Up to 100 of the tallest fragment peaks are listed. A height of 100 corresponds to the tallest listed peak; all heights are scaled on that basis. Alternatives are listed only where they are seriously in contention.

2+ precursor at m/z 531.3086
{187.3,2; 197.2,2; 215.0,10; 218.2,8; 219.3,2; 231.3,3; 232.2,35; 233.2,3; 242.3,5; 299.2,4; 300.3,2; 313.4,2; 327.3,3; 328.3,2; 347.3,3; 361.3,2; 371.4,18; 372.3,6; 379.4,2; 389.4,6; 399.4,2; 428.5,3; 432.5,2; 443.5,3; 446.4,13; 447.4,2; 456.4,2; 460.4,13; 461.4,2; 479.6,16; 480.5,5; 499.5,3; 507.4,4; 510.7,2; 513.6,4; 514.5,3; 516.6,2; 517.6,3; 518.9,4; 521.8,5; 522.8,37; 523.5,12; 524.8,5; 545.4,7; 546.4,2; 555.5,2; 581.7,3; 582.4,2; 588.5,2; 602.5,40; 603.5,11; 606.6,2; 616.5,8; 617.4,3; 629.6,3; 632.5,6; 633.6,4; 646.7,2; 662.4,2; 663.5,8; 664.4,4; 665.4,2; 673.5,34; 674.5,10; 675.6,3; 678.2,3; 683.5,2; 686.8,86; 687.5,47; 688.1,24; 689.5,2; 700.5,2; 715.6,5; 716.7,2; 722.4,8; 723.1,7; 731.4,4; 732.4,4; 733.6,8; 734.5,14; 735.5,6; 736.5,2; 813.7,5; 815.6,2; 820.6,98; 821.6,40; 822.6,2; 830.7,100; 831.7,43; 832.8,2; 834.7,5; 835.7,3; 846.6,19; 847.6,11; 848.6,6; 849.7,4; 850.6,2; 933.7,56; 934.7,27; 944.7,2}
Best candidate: KLFAGVVDGR
Confidence: 0.99
Calculated mass: 1060.6029 Da
Cleavages seen: 8 of 9
Residues whose order the peaks leave open: G9-R10
Annotation:
y2 232.2
b2 242.3
y3 347.3
b3-H2O 371.4
b3 389.4
a4 432.5
b4-NH3 443.5
y4 446.4
y4 isotope 447.4
b4 460.4
b4 isotope 461.4
b5-H2O 499.5
b5 517.6
precursor-H2O^2+ 522.8
y5 545.4
y5 isotope 546.4
y6 602.5
y6 isotope 603.5
b6 616.5
b6 isotope 617.4
y7 673.5
y7 isotope 674.5
b7 715.6
b7 isotope 716.7
b8-NH3 813.7
y8 820.6
y8 isotope 821.6
b8 830.7
b8 isotope 831.7
y9 933.7
y9 isotope 934.7

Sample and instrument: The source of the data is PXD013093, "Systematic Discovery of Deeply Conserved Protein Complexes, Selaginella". The biological material was derived from Selaginella moellendorffii. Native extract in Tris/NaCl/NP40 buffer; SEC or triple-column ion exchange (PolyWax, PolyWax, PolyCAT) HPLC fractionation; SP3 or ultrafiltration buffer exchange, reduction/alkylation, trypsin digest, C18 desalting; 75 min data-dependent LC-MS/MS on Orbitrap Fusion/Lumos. Sample conditions: run type: fraction series; material: green tissue; extract: native protein extract, size exclusion chromatography; fraction: SEC fraction 26. Enzyme: trypsin. The data come from Orbitrap Fusion Lumos. MS2 resolution: low (0.5 m/z tolerance).